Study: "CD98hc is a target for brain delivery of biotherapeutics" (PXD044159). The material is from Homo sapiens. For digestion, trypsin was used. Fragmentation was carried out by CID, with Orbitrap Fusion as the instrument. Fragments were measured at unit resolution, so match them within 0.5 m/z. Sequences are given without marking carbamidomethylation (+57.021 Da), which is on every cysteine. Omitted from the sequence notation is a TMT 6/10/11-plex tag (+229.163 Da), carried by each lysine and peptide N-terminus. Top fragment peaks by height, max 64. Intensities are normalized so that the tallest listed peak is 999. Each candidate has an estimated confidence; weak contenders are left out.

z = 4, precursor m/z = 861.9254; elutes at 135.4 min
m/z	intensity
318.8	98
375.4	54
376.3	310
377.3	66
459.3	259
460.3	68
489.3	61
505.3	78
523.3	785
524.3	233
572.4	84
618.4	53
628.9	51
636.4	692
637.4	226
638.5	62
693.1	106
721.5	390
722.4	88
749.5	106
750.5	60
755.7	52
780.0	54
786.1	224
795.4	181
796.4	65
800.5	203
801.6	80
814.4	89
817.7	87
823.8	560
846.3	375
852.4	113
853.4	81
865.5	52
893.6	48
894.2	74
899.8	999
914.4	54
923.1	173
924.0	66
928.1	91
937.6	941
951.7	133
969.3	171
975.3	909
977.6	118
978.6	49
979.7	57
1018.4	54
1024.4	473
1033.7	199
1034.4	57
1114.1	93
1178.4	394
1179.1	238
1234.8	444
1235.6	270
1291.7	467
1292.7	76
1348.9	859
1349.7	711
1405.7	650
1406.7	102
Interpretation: GPEGPQGPP[Oxidation]GHQGP[Oxidation]P[Oxidation]GPDECEILDIIM[Oxidation]K - outside chance; else GPEGPQGPP[Oxidation]GHQGPP[Oxidation]GP[Oxidation]DECEILDIIM[Oxidation]K - outside chance
Precursor neutral mass: 3443.672 Da
Fragment matches, assuming the first: 318.8 = y(3) 2+, 375.4 = y(4) 2+, 376.3 = y(1), 377.3 = y(1) isotope, 489.3 = y(6) 2+, 505.3 = y(2)-H2O, 523.3 = y(2), 524.3 = y(2) isotope, 618.4 = y(3)-H2O, 628.9 = b(11) 2+, 636.4 = y(3), 637.4 = y(3) isotope, 693.1 = b(12) 2+, 721.5 = b(13) 2+, 749.5 = y(4), 750.5 = y(4) isotope, 795.4 = b(6), 796.4 = b(6) isotope, 852.4 = b(7), 969.3 = b(18) 2+, 977.6 = y(6), 978.6 = y(6) isotope, 1033.7 = b(19) 2+, 1178.4 = b(21) 2+, 1234.8 = b(22) 2+, 1348.9 = b(24) 2+